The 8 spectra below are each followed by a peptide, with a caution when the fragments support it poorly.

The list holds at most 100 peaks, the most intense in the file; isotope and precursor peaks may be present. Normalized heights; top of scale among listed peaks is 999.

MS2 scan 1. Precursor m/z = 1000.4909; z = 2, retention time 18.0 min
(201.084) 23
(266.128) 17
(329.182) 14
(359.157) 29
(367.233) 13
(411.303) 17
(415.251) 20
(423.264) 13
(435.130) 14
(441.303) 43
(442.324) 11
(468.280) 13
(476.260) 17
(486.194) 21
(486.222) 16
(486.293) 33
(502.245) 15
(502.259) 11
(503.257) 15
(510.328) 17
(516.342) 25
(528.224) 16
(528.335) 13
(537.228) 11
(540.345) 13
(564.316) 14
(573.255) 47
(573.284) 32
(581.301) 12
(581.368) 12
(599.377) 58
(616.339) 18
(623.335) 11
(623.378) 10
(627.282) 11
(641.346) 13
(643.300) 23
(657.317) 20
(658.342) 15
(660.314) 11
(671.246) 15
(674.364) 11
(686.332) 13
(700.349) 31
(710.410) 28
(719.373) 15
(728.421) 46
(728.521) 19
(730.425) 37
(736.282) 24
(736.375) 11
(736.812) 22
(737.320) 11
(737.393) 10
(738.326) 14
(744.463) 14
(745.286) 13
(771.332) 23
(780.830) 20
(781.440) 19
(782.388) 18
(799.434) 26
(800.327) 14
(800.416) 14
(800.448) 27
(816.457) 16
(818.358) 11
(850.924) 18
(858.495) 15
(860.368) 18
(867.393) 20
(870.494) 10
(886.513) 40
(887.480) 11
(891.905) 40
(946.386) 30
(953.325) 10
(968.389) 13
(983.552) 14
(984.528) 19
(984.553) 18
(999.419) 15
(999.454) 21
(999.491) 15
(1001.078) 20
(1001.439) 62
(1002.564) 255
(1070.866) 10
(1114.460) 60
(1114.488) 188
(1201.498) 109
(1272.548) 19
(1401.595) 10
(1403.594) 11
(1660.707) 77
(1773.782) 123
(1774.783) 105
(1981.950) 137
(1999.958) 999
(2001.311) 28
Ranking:
#1 LIITSAEASPAEC[Propionamide]C[Carbamidomethyl]QHAK, probability 0.70
Assigned peaks:
  643.300 y5
  946.386 y7
  1114.488 y9
  1201.498 y10
  1272.548 y11
  1401.595 y12
  736.812 y13^2+
  1660.707 y15
  1773.782 y16
  441.303 b4
  528.335 b5
  599.377 b6
  728.421 b7
  983.552 b10
  891.905 b16^2+
  800.327 y6-NH3
  771.332 y14-H2O^2+
  510.328 b5-H2O
  581.368 b6-H2O
  710.410 b7-H2O
  781.440 b8-H2O
  1999.958 precursor
  359.157 int SAEA
  1774.783 y16 13C

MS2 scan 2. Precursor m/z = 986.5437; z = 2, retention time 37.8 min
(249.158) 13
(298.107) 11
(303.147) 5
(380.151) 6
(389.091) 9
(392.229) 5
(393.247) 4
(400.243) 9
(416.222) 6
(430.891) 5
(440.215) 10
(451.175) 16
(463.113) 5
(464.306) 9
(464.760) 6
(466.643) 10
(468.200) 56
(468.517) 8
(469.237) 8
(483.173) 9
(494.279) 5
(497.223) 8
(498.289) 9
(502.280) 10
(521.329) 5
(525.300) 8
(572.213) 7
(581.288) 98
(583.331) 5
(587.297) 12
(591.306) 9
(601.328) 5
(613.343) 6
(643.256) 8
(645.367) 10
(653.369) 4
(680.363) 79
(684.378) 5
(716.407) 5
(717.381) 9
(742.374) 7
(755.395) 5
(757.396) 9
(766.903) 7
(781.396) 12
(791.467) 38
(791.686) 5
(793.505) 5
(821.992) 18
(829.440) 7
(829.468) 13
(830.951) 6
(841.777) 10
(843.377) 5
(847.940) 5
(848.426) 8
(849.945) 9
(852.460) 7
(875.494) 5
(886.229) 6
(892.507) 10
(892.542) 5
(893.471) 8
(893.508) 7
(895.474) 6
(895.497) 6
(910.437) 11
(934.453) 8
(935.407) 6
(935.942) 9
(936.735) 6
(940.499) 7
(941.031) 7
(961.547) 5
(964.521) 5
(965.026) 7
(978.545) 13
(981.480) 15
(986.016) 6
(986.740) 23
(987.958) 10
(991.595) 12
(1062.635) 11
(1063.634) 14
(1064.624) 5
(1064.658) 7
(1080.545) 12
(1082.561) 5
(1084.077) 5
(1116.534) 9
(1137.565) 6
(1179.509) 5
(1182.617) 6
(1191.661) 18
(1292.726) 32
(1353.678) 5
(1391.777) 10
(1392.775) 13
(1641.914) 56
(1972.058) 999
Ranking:
#1 [Carbamidomethyl]-C[Carbamidomethyl]LHIVTEAVTPLGTYLK, probability 0.55
#2 C[Carbamidomethyl]LH[Carbamidomethyl]IVTEAVTPLGTYLK, probability 0.15
Localization is not certain.
Assigned peaks (first sequence):
  791.467 y7
  892.507 y8
  991.595 y9
  1062.635 y10
  1191.661 y11
  1292.726 y12
  1391.777 y13
  1641.914 y15
  468.200 b3
  581.288 b4
  680.363 b5
  781.396 b6
  910.437 b7
  981.480 b8
  1080.545 b9
  591.306 b10^2+
  875.494 y8-NH3
  847.940 b15-H2O^2+
  303.147 a2
  440.215 a3
  1972.058 precursor
  893.508 y8 13C
  1063.634 y10 13C
  1392.775 y13 13C

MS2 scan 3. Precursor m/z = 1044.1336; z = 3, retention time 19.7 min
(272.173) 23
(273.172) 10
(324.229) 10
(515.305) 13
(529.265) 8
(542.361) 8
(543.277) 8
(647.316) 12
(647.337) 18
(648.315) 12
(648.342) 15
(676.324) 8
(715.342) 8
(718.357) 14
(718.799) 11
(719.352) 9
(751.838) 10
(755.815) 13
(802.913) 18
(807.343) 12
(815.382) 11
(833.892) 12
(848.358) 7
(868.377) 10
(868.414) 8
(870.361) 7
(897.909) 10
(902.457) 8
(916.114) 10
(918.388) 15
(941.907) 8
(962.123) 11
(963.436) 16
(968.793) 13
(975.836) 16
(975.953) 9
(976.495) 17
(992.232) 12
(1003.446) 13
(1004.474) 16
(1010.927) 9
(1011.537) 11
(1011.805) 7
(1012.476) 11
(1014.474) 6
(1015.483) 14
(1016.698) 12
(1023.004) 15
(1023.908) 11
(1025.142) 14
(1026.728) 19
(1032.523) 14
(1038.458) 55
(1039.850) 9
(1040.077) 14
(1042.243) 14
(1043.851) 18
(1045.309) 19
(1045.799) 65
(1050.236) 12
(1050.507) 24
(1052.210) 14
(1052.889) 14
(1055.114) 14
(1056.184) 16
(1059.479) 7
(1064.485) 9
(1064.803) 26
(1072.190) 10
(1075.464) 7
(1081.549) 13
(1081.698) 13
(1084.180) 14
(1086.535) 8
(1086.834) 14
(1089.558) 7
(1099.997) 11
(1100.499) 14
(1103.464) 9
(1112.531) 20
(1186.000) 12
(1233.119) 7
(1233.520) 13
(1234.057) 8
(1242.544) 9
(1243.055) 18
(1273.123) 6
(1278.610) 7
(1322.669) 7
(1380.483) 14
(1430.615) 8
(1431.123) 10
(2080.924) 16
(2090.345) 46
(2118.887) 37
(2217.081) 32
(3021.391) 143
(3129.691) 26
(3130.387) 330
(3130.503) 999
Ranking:
#1 AAKPC[Carbamidomethyl]PTEASPPAASPSGDSS[Phospho]PPATAPYDPR, probability 0.35
#2 AAKPC[Carbamidomethyl]PTEASPPAASPSGDS[Phospho]SPPATAPYDPR, probability 0.05
#3 AAKPC[Carbamidomethyl]PTEASPPAAS[Phospho]PSGDSSPPATAPYDPR, probability 0.05
Localization is not certain.
Assigned peaks (first sequence):
  272.173 y2
  647.316 y5
  718.357 y6
  755.815 y14^2+
  1010.927 y20^2+
  1059.479 y21^2+
  1430.615 y28^2+
  1278.610 b13
  1242.544 b26^2+
  1233.520 y11-H2O
  718.799 y13-NH3^2+
  918.388 y18-NH3^2+
  1038.458 precursor-NH3^3+
  3130.387 precursor
  1243.055 b26^2+ 13C
  1431.123 y28^2+ 13C

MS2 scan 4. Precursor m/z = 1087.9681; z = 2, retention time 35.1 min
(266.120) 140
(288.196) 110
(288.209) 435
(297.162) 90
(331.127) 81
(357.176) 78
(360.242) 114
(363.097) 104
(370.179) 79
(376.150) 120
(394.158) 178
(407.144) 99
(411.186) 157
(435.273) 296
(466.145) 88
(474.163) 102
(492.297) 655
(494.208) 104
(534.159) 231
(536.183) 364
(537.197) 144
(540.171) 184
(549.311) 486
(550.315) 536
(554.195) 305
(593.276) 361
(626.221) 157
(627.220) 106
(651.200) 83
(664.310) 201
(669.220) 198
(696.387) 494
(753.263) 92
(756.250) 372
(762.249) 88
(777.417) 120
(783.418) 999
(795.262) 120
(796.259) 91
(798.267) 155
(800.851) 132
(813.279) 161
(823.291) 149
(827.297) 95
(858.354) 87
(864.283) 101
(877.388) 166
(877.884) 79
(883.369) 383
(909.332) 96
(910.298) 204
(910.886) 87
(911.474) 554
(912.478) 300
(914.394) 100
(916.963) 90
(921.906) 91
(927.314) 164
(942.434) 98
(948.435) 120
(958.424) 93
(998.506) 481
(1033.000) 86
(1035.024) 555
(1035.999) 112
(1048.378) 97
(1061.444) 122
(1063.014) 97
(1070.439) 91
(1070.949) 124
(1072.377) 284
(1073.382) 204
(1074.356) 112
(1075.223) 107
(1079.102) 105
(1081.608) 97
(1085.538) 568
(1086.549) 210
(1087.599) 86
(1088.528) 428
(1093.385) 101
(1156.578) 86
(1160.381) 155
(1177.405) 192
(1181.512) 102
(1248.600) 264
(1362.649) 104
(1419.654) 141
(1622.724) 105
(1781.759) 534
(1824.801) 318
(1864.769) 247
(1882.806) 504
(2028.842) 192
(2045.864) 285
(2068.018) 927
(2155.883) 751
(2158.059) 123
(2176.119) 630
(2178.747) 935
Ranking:
#1 [Carbamyl]-SYTC[Carbamidomethyl]NSGNYSSQSFGGFLR, probability 0.80
Assigned peaks:
  288.209 y2
  435.273 y3
  492.297 y4
  549.311 y5
  696.387 y6
  783.418 y7
  911.474 y8
  998.506 y9
  1085.538 y10
  1248.600 y11
  1362.649 y12
  1419.654 y13
  669.220 b5
  756.250 b6
  813.279 b7
  927.314 b8
  1177.405 b10
  1864.769 y17-NH3
  795.262 b7-H2O
  909.332 b8-H2O
  910.298 b8-NH3
  1072.377 b9-H2O
  1160.381 b10-NH3
  796.259 b7-H2O 13C
  912.478 y8 13C
  1073.382 b9-H2O 13C
  1086.549 y10 13C

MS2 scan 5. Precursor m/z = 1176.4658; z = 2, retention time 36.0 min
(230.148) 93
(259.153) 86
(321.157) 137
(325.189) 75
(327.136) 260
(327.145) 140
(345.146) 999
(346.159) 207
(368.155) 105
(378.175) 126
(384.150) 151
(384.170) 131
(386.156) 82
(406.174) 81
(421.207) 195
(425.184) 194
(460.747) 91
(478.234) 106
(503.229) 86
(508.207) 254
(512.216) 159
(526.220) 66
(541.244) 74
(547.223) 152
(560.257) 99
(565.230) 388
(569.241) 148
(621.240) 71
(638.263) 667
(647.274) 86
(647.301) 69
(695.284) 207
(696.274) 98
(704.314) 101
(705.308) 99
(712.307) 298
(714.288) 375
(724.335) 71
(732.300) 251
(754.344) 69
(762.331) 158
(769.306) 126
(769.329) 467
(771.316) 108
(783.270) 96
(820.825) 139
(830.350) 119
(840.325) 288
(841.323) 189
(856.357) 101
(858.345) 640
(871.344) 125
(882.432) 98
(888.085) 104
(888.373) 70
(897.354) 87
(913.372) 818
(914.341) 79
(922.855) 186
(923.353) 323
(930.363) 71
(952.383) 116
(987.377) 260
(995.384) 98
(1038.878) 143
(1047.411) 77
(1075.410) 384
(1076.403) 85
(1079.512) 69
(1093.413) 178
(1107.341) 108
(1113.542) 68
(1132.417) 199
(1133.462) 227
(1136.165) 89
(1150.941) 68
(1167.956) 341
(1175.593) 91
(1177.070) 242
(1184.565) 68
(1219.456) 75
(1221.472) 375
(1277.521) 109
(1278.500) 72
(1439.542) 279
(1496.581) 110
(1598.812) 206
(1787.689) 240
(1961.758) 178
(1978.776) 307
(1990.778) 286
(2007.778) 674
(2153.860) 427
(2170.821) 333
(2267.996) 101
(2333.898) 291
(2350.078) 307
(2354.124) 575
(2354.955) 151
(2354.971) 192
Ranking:
#1 [Carbamidomethyl]-SLYGC[Carbamidomethyl]GYGC[Carbamidomethyl]GSGYGSGFGYYY, probability 0.40
Assigned peaks:
  345.146 y2
  508.207 y3
  565.230 y4
  712.307 y5
  769.329 y6
  856.357 y7
  913.372 y8
  1133.462 y10
  1277.521 y12
  421.207 b3
  478.234 b4
  638.263 b5
  695.284 b6
  858.345 b7
  1075.410 b9
  1132.417 b10
  1219.456 b11
  1439.542 b13
  1496.581 b14
  1787.689 b17
  2007.778 b19
  2170.821 b20
  327.136 y2-H2O
  547.223 y4-H2O
  840.325 b7-H2O
  897.354 b8-H2O
  230.148 a2
  830.350 a7
  1047.411 a9
  1167.956 precursor-NH3^2+
  425.184 int GFGY
  841.323 b7-H2O 13C

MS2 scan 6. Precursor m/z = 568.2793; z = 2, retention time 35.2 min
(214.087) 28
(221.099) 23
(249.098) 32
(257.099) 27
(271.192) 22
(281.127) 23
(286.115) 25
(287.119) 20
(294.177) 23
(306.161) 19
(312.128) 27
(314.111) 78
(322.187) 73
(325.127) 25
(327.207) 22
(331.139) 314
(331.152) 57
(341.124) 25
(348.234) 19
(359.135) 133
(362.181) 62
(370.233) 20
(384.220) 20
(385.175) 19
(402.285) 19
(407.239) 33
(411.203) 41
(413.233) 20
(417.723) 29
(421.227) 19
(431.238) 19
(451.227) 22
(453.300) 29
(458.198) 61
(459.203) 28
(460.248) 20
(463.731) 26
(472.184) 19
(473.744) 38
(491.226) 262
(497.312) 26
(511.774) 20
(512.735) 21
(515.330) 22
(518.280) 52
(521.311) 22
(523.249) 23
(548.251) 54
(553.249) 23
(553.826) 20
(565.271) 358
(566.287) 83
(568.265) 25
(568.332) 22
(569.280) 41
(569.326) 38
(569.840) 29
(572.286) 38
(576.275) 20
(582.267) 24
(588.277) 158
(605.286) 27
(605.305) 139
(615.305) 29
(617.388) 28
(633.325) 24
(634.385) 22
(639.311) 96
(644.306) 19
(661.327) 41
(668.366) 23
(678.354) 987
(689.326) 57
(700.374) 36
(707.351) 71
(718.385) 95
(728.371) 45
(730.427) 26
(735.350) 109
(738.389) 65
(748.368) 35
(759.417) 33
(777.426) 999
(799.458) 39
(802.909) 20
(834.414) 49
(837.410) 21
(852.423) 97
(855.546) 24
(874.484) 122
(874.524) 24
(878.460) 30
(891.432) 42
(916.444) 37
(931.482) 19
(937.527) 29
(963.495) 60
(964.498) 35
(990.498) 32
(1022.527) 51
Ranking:
#1 [Carbamidomethyl]-DWVLNEFR, probability 0.60
#2 D[Carbamidomethyl]WVLNEFR, probability 0.30
Localization is not certain.
Assigned peaks (first sequence):
  322.187 y2
  451.227 y3
  565.271 y4
  678.354 y5
  777.426 y6
  963.495 y7
  359.135 b2
  458.198 b3
  548.251 y4-NH3
  661.327 y5-NH3
  759.417 y6-H2O
  473.744 y7-NH3^2+
  341.124 b2-H2O
  331.139 a2
  459.203 b3 13C
  964.498 y7 13C

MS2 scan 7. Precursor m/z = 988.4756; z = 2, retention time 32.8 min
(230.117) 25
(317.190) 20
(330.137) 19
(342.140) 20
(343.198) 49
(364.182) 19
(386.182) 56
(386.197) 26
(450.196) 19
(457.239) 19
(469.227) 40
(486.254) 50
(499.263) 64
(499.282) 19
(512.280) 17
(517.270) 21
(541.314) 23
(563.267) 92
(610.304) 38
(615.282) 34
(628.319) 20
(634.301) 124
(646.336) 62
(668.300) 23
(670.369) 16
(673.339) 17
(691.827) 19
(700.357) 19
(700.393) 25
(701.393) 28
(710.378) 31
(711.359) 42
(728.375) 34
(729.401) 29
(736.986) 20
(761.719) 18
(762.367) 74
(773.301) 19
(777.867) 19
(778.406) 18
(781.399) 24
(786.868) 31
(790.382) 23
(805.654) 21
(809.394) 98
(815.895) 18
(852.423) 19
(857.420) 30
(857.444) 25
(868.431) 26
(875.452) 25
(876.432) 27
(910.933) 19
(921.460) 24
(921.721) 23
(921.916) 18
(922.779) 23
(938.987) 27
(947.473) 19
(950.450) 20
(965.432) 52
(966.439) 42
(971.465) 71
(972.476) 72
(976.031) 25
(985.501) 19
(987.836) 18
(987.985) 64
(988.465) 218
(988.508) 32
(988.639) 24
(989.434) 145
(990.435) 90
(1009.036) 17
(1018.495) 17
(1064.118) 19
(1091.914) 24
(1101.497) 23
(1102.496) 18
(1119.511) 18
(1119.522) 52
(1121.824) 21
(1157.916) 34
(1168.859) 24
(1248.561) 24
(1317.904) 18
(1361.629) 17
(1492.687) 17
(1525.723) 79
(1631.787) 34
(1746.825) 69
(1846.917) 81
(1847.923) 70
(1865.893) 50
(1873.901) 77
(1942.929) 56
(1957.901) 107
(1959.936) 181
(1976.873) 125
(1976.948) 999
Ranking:
#1 TQLE[Methyl]ELEDELQATEDAK, probability 0.90
Assigned peaks:
  563.267 y5
  634.301 y6
  762.367 y7
  875.452 y8
  1119.511 y10
  1248.561 y11
  1361.629 y12
  1746.825 y15
  230.117 b2
  343.198 b3
  486.254 b4
  728.375 b6
  857.420 b7
  1101.497 b9
  857.444 y8-H2O
  469.227 b4-NH3
  710.378 b6-H2O
  711.359 b6-NH3
  988.465 precursor^2+
  1102.496 b9 13C

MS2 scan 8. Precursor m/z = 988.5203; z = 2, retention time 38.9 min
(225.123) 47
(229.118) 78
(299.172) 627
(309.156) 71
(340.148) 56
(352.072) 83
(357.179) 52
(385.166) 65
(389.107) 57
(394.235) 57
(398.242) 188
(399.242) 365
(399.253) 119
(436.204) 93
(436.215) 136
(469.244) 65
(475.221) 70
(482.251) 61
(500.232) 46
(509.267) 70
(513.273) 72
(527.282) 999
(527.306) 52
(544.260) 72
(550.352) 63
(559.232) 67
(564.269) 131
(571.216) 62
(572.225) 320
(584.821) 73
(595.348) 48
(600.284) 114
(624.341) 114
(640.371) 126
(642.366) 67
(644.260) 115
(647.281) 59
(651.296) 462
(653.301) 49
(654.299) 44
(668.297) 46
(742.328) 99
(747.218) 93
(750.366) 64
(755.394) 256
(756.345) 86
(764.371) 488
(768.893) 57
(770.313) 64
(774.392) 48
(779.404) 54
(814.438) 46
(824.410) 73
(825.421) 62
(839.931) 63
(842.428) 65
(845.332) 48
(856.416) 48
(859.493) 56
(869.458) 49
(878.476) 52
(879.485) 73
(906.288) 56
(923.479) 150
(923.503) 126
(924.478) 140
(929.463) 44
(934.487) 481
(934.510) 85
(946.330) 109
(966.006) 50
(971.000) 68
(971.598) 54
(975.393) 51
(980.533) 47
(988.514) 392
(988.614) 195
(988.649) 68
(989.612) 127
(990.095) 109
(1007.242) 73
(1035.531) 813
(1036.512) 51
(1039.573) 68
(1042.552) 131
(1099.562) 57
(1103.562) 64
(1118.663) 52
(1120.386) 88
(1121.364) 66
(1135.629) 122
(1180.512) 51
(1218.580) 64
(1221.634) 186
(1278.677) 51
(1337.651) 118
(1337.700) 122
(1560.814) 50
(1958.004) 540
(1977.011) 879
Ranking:
#1 [Carbamidomethyl]-LQVELDSVTGLLSQSDSK, probability 0.75
Assigned peaks:
  436.204 y4
  564.269 y5
  651.296 y6
  764.371 y7
  934.487 y9
  1035.531 y10
  1221.634 y12
  299.172 b2
  398.242 b3
  527.282 b4
  640.371 b5
  755.394 b6
  842.428 b7
  1042.552 b9
  1099.562 b10
  509.267 b4-H2O
  824.410 b7-H2O
  923.479 b8-H2O
  988.514 precursor^2+
  229.118 int VE
  357.179 int QVE
  924.478 b8-H2O 13C

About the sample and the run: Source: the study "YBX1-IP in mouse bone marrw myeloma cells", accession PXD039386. The sample originates from Mus musculus. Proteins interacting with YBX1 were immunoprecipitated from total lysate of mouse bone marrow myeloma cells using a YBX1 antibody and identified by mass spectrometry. Experimental condition: material: bone marrow myeloma cells; treatment: immunoprecipitation with anti-YBX1 antibody; extract: YBX1 immunoprecipitate, in-gel trypsin digest. enzyme=trypsin. Spectra were recorded on Q Exactive HF using CID fragmentation.